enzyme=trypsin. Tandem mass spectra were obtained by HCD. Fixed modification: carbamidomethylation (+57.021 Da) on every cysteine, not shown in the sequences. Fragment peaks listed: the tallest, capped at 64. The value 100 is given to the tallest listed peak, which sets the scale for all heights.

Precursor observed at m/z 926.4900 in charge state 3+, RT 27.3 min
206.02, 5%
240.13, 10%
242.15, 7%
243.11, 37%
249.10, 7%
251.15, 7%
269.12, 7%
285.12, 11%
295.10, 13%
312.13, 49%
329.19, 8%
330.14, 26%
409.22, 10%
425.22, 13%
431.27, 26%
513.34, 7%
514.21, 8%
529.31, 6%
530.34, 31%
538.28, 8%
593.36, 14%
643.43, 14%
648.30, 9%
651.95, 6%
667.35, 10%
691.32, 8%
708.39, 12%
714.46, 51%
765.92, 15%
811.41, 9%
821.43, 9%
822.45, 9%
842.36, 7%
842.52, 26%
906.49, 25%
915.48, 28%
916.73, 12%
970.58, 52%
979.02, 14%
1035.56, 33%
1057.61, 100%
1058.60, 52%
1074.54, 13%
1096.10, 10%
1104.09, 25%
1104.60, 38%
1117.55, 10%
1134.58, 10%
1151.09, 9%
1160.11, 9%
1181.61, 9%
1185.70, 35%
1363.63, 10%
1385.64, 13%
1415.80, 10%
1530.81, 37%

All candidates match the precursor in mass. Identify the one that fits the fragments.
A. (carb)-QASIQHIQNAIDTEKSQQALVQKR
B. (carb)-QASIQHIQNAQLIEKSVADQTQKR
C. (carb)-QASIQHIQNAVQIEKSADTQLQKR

The peptide is (carb)-QASIQHIQNAIDTEKSQQALVQKR (A).

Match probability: 99%
Fragment assignments: 242.15 [int IQ], 243.11 [b2], 251.15 [int HI], 312.13 [b3-H2O], 330.14 [b3], 425.22 [b4-H2O], 431.27 [y3], 529.31 [y9²⁺], 530.34 [y4], 593.36 [y10²⁺], 643.43 [y5], 691.32 [b6-NH3], 708.39 [y12²⁺], 714.46 [y6], 765.92 [y13²⁺], 821.43 [b7], 822.45 [y14²⁺], 842.52 [y7], 906.49 [y16-NH3²⁺], 970.58 [y8], 979.02 [y17²⁺], 1035.56 [y18²⁺], 1057.61 [y9], 1104.09 [y19²⁺], 1117.55 [b10-NH3], 1134.58 [b10], 1185.70 [y10], 1415.80 [y12], 1530.81 [y13]